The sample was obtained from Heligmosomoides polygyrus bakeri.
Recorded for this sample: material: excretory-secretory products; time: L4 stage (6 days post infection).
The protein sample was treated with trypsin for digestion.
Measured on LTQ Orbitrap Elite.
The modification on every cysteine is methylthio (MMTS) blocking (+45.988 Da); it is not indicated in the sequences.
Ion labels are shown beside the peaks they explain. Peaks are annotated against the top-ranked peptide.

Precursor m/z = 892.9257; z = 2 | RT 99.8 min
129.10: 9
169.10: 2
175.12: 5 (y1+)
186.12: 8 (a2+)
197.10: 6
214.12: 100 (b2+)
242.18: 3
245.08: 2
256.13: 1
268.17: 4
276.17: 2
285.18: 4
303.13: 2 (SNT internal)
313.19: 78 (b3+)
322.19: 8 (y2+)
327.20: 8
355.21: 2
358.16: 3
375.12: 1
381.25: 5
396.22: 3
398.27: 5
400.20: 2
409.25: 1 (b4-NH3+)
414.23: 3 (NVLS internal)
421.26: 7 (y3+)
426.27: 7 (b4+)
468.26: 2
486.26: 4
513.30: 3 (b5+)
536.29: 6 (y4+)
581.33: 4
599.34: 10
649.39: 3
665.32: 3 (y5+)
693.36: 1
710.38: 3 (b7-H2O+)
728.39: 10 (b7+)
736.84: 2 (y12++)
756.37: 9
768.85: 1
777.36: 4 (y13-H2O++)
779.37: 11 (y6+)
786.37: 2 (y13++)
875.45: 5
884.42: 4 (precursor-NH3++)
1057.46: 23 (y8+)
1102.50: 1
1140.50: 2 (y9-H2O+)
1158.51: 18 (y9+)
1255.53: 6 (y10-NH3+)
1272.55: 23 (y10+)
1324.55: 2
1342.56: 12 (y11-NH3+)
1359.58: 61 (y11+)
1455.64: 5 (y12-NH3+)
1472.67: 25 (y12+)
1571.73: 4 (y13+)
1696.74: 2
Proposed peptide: VNVLSNTYDNEDVFR - very strong
Modifications: none | Formula: C77H117N21O28 | Monoisotopic mass: 1783.8377 Da | Observed mass: 1783.837 Da | Cleavage: one end was not made by the enzyme | Order taken from the database: V1-N2, Y8-D9